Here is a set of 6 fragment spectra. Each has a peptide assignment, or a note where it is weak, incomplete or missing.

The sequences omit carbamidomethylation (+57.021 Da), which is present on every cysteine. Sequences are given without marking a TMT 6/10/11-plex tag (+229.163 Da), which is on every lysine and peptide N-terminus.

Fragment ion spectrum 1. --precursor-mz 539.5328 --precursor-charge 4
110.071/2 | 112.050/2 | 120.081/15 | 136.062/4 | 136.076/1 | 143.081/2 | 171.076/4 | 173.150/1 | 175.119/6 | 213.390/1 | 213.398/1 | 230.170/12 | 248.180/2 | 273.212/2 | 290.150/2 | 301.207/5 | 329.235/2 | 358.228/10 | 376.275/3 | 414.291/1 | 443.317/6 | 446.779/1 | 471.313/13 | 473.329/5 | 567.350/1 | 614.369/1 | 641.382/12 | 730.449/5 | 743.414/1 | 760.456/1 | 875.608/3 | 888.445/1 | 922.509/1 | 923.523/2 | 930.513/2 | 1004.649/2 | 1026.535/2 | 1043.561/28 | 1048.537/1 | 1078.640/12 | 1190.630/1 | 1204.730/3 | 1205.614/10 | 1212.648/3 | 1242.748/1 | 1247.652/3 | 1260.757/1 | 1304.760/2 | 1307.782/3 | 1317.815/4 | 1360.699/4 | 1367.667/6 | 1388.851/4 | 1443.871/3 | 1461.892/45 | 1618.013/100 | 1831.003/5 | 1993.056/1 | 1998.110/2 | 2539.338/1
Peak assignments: no assignments
First choice: no confident match

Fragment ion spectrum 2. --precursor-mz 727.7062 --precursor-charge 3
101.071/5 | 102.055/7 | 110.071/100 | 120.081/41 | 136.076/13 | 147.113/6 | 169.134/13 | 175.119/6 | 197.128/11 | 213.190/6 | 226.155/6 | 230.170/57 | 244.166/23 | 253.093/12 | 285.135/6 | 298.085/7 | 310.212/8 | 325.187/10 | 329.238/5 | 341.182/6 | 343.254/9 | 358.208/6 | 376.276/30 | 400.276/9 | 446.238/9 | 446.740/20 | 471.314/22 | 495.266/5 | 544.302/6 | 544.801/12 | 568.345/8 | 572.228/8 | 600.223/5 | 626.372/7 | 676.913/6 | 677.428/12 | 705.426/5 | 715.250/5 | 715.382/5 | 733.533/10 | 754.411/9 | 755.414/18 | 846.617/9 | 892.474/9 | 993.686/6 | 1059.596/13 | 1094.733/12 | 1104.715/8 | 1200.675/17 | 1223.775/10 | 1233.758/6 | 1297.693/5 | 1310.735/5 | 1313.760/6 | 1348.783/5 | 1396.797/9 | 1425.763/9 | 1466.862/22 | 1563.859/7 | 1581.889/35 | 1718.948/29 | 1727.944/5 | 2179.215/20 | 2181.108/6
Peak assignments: no assignments
First choice: not identified

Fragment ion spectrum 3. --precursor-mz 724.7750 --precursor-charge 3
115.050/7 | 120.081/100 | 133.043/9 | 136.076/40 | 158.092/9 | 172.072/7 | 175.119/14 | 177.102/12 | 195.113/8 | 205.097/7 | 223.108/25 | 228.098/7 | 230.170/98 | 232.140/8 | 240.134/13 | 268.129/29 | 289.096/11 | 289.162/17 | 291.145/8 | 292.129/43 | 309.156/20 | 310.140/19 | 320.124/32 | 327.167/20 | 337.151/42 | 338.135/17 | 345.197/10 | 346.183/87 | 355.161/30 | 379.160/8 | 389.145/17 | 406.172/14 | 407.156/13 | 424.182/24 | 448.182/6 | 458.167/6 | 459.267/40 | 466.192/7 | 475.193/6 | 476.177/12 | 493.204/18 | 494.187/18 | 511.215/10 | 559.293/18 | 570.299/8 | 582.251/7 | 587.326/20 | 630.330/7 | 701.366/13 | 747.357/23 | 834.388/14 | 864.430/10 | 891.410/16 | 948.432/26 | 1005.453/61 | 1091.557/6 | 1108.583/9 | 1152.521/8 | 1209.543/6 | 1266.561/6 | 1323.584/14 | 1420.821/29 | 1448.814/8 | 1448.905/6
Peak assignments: 175.119 (y1 +R); 345.197 (y6++); 1091.557 (y9 +QHH); 1448.814 (y10 +K); 158.092 (y1-NH3); 223.108 (y4-H2O++); 559.293 (y5-NH3); 230.170 (intact tag)
First choice: KHKQHHILNSSR
Est. probability: 0.35
Close rivals: another sequence or form [0.65]

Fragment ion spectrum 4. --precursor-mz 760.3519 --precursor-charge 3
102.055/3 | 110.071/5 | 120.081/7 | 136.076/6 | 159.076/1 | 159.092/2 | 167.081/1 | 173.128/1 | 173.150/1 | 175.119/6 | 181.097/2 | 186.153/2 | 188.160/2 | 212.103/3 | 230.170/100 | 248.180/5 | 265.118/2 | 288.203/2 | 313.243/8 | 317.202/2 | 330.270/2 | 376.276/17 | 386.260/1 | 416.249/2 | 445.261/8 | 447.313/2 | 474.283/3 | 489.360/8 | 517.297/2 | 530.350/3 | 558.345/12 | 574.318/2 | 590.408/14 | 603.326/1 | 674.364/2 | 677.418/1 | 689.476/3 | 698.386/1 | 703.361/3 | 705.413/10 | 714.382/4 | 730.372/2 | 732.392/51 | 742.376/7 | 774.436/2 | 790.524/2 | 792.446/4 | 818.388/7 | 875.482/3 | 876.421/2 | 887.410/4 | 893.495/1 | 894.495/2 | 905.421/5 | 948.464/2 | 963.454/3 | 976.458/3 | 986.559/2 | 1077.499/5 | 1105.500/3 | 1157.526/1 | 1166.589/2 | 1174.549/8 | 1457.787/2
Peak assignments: no assignments
First choice: not identified

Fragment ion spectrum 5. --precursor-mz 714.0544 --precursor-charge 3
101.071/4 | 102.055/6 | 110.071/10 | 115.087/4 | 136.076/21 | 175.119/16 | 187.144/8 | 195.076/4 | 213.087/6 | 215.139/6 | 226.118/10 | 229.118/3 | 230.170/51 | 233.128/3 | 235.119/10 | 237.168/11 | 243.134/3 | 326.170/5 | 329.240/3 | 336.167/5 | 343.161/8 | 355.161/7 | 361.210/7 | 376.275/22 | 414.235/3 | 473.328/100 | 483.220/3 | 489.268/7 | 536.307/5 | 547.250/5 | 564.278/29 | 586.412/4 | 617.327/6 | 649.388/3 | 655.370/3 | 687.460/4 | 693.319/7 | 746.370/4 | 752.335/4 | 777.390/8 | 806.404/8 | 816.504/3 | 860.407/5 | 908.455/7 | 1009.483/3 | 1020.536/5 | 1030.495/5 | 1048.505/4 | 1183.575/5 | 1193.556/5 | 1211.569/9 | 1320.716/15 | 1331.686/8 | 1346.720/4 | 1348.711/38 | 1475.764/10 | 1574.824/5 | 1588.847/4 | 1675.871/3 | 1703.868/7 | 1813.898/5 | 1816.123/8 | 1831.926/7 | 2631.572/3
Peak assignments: no assignments
First choice: unknown

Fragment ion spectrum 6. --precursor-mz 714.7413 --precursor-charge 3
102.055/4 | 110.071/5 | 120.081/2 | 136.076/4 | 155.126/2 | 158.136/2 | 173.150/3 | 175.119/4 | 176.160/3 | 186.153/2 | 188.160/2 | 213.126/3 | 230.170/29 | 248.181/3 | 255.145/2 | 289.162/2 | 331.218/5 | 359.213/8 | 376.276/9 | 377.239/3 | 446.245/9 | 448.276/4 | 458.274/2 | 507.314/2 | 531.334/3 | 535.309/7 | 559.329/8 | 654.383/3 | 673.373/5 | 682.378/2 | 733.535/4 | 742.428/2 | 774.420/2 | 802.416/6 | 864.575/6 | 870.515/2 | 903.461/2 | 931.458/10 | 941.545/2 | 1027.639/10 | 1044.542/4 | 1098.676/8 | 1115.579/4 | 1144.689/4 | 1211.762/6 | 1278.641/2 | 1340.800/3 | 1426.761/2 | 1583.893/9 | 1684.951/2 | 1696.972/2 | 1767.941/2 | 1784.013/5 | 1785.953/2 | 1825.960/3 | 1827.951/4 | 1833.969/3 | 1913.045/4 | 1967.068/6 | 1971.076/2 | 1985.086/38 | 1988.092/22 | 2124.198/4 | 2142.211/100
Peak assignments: 175.119 (y1 +R); 458.274 (y4 +VSP); 1144.689 (y8); 1583.893 (y12); 1696.972 (y13 +I); 359.213 (b1 +E); 446.245 (b2 +S); 559.329 (b3 +I); 1684.951 (b11); 1784.013 (b12 +V); 255.145 (y2-NH3); 331.218 (a1); 531.334 (a3); 2142.211 (p); 102.055 (E immonium); 230.170 (intact tag)
First choice: ESIPLNDLKSEVSPR
Est. probability: 0.65
Close rivals: another sequence or form [0.35]

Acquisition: The sample originates from Homo sapiens. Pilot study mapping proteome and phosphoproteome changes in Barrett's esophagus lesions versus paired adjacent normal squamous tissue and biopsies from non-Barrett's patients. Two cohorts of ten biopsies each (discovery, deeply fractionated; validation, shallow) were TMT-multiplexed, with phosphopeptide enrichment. Proteins were proteolysed with trypsin. Mass spectrometer used: Q Exactive HF-X. The peak lists were processed by MaxQuant, which moves fragments of known charge to their 1+ m/z.